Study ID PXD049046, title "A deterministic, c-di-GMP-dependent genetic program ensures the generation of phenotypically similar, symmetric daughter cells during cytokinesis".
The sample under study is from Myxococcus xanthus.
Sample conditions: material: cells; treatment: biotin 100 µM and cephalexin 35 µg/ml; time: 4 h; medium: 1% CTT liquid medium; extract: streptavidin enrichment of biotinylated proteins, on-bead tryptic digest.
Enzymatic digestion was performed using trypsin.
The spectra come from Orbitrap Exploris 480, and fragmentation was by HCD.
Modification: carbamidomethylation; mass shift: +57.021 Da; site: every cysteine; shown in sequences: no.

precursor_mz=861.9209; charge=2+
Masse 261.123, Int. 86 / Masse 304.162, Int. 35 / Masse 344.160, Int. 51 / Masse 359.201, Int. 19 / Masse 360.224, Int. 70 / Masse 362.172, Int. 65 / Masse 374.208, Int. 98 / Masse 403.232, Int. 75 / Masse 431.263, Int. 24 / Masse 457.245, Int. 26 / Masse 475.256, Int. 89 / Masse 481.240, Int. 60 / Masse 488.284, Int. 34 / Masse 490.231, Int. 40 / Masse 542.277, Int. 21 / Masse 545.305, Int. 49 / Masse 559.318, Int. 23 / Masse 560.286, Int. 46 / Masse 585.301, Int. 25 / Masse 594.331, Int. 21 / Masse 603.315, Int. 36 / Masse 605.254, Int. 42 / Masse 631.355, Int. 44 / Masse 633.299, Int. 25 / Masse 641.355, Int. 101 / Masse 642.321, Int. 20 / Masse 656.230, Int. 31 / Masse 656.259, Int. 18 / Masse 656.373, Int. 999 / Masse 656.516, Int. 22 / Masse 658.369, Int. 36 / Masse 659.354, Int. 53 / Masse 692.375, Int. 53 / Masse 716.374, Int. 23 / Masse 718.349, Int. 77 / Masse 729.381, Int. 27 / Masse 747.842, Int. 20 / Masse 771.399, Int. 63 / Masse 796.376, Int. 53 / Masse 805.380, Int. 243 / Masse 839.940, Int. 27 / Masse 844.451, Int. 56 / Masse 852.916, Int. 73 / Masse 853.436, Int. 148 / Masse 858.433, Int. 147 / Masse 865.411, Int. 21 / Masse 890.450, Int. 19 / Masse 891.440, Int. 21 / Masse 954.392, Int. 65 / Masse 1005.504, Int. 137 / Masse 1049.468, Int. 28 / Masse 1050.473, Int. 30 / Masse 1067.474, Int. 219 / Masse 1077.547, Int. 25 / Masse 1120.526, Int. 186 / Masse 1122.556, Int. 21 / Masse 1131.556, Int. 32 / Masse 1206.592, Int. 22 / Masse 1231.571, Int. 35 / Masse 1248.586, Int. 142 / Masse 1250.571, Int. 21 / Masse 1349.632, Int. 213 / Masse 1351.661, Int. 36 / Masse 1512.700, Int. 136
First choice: LPYTQDFSDPGVVER
Assignment confidence: 0.99
Modified residues: none; Molecular formula: C77H115N19O26; Calculated mass: 1721.8261 Da; Explained intensity: 73%; Bonds covered: 12 of 14; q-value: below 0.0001; Source protein: Farnesoic acid O-methyl transferase domain-containing protein (HNV28_29800, A0A7Y4MVA1); Residues: 70-84; Order not shown by the fragments: G11-V12, E14-R15
Fragment annotation: 656.37 is y6, 805.38 is y14^2, 1067.47 is b9, 1349.63 is y12, 1120.53 is y10, 858.43 is y8, 1248.59 is y11, 1005.50 is y9, 1512.70 is y13, 374.21 is b3, 475.26 is b4, 261.12 is int PY, 718.35 is b6, 403.23 is y3, 852.92 is precursor-H2O^2, 362.17 is int PYT, 771.40 is y7, 796.38 is y14-H2O^2, 344.16 is int PYT-H2O, 605.25 is int PYTQD, 490.23 is int PYTQ, 603.32 is b5, 304.16 is y2, 1231.57 is y11-NH3, 1050.47 is b9-H2O M+1, 1049.47 is b9-H2O, 457.25 is b4-H2O, 585.30 is b5-H2O, 559.32 is y5, 865.41 is b7, 747.84 is y13-H2O^2